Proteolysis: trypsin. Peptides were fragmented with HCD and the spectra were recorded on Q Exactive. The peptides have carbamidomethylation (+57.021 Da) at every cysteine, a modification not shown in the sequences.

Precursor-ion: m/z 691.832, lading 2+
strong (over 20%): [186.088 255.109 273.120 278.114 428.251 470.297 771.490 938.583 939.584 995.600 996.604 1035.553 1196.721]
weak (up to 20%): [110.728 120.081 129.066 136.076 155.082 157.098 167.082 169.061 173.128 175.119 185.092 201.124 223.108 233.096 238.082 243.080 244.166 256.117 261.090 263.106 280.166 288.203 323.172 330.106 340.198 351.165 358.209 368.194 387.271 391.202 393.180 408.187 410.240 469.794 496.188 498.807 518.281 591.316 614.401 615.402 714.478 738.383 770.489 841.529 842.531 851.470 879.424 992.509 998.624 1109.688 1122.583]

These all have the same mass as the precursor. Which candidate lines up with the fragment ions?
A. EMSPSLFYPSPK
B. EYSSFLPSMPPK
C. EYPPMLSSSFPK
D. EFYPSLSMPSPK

Choice A (EMSPSLFYPSPK). Compare the matched b and y ions: 9 for A, 1 for B, 1 for C and 2 for D.

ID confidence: 90%
Fragment ions: 1035.55 (y9) | 428.25 (y4) | 233.10 (a2) | 738.38 (y6) | 591.32 (y5) | 244.17 (y2) | 1122.58 (y10) | 518.28 (y9(2+)) | 136.08 (immonium Y) | 851.47 (y7) | 261.09 (b2) | 243.08 (b2-H2O) | 120.08 (immonium F) | 410.24 (y4-H2O)
Probable second peptide in the scan: GQSLGPAGVQVVLR [z=2] - 175.12 (y1) | 186.09 (b2) | 273.12 (b3) | 288.20 (y2) | 387.27 (y3) | 614.40 (y5) | 770.49 (y7) | 841.53 (y8) | 938.58 (y9) | 995.60 (y10)